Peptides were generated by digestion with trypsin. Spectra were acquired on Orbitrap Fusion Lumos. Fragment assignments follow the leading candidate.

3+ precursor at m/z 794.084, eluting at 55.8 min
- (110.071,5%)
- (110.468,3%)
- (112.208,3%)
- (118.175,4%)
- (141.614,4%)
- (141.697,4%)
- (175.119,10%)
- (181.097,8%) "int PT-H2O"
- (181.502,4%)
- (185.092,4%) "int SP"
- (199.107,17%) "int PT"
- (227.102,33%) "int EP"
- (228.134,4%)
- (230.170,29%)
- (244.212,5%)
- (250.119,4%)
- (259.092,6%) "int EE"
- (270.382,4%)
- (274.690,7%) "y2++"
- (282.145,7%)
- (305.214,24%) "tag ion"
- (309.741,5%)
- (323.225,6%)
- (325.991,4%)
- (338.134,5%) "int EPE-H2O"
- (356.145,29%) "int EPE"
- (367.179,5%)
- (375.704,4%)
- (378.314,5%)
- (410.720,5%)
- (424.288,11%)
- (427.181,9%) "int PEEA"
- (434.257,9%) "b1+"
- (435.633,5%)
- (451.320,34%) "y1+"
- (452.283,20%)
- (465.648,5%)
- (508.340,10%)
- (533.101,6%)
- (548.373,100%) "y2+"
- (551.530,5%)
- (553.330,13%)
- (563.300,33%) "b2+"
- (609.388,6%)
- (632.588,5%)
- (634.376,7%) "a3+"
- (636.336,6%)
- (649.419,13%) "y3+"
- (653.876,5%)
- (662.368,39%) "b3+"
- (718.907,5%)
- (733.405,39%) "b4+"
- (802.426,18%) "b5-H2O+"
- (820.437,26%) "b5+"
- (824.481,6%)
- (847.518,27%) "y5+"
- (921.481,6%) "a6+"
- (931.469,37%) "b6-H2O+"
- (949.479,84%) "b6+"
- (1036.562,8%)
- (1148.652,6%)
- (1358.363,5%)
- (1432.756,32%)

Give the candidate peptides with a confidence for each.
(+304.21)-EEVASEPEEAASPTTPK(+304.21)
Reliability: 0.99

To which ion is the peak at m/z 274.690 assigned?
The peak at m/z 274.690 is assigned to y2++, which represents the last 2 residues (PK), charge 2+.